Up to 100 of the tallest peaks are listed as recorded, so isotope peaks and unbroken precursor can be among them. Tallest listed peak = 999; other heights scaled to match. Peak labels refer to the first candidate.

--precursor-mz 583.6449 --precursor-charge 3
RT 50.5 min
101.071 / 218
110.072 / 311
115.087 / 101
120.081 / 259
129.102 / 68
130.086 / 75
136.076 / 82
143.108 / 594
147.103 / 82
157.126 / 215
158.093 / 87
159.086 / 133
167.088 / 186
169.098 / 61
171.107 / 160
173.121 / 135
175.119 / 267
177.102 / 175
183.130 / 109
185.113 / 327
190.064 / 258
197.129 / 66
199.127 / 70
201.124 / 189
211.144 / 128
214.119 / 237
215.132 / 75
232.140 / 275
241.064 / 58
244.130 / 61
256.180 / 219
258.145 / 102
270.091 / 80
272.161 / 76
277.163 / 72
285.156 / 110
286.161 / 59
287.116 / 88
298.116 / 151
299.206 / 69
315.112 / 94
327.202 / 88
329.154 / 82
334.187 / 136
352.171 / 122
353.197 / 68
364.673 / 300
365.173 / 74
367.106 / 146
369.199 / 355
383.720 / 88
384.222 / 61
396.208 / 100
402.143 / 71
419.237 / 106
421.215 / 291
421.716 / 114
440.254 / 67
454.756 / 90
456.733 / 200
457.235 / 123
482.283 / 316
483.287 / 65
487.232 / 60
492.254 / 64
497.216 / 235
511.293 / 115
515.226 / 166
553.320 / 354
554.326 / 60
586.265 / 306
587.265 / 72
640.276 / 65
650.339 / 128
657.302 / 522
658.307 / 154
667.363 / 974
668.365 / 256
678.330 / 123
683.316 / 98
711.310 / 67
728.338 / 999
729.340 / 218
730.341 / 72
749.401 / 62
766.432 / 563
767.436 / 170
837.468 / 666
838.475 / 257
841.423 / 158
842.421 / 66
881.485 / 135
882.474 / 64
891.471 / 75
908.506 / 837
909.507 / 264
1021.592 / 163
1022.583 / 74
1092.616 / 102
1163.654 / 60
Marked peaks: 110.072 is immonium H | 158.093 is y1-NH3 | 175.119 is y1 | 190.064 is a1 | 201.124 is internal-SI | 214.119 is internal-VN | 232.140 is y2 | 272.161 is internal-SIA | 277.163 is y5(2+) | 285.156 is internal-AVN | 287.116 is a2 | 315.112 is b2 | 327.202 is internal-IAAA | 334.187 is y6(2+) | 352.171 is y3-NH3 | 369.199 is y3 | 383.720 is y7(2+) | 384.222 is y7(2+) 13C | 402.143 is b3 | 419.237 is y8(2+) | 454.756 is y9(2+) | 482.283 is y4 | 483.287 is y4 13C | 487.232 is a4 | 497.216 is b4-H2O | 511.293 is y10(2+) | 515.226 is b4 | 553.320 is y5 | 554.326 is y5 13C | 586.265 is b5 | 587.265 is b5 13C | 650.339 is y6-NH3 | 657.302 is b6 | 658.307 is b6 13C | 667.363 is y6 | 668.365 is y6 13C | 728.338 is b7 | 729.340 is b7 13C | 730.341 is b7 13C2 | 749.401 is y7-NH3 | 766.432 is y7 | 767.436 is y7 13C | 837.468 is y8 | 838.475 is y8 13C | 841.423 is b8 | 842.421 is b8 13C | 891.471 is y9-NH3 | 908.506 is y9 | 909.507 is y9 13C | 1021.592 is y10 | 1092.616 is y11 | 1163.654 is y12
Best hit: (cam)-C(cam)PSIAAAIAAVNALHGR (more likely than not, 70%)

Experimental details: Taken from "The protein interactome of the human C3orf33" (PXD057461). Species of origin: Homo sapiens. Sample details: strain: U2OS; material: cells; genotype: stable expression of 3xFlag-tagged C3orf33; treatment: anti-Flag affinity purification; medium: DMEM high glucose with 10% FBS; extract: anti-Flag bead eluate (3xFlag peptide competition). Enzyme used for proteolysis: trypsin. For these measurements the instrument was Q Exactive.